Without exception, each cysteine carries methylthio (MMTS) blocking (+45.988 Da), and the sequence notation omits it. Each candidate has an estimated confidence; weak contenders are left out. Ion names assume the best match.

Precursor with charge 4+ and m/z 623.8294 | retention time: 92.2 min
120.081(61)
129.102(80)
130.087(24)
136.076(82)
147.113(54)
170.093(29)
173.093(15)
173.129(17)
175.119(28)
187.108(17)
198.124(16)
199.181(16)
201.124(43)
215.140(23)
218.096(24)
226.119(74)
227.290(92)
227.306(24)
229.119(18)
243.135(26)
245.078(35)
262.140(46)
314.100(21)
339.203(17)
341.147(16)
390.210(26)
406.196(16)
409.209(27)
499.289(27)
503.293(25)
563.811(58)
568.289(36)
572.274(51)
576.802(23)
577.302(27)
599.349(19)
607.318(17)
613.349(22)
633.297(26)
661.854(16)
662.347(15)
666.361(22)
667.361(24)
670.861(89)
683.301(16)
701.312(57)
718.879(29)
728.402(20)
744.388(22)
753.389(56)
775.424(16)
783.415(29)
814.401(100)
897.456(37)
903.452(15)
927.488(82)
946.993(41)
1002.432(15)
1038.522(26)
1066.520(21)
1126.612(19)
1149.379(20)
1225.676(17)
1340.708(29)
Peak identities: 814.401 -> y6; 670.861 -> b12²⁺; 927.488 -> y7; 136.076 -> Imm-Y; 129.102 -> b2²⁺; 226.119 -> int PQ; 120.081 -> Imm-F; 563.811 -> b10²⁺; 701.312 -> y5; 147.113 -> y1; 572.274 -> y4; 262.140 -> y2; 201.124 -> int SL; 568.289 -> y9-NH3²⁺; 245.078 -> int DE; 783.415 -> b14²⁺; 1340.708 -> b12; 577.302 -> y9²⁺+i; 409.209 -> y3; 499.289 -> b9²⁺; 1038.522 -> y8-NH3; 243.135 -> int LE; 130.087 -> y1-NH3; 215.140 -> int TL; 576.802 -> y9²⁺; 613.349 -> b11²⁺; 744.388 -> b19³⁺; 1126.612 -> b10; 229.119 -> int LD; 339.203 -> int PQL; 1225.676 -> b11; 173.129 -> int SL-CO; 341.147 -> int DPQ; 406.196 -> int LEY; 198.124 -> int PQ-CO; 683.301 -> y5-H2O; 661.854 -> b12-H2O²⁺; 662.347 -> b12-NH3²⁺
Ranking:
1) KKPTLNSLDEVDPQLLEYFDK (confident)
Error: +1.6 ppm
Explained intensity: 67%
Bonds covered: 12 of 20
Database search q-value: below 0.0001
Residues whose order the peaks leave open: P3-D9, P13-Q14

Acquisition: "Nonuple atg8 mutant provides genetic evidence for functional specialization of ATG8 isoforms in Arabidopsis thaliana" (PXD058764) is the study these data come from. organism=Arabidopsis thaliana. Experimental condition: strain: Col-0; material: seedlings, 7-day-old; extract: streptavidin pull-down of biotinylated proteins, on-bead trypsin digest. The proteins underwent trypsin digestion. Tandem mass spectra were obtained on Orbitrap Exploris 480 by means of HCD fragmentation.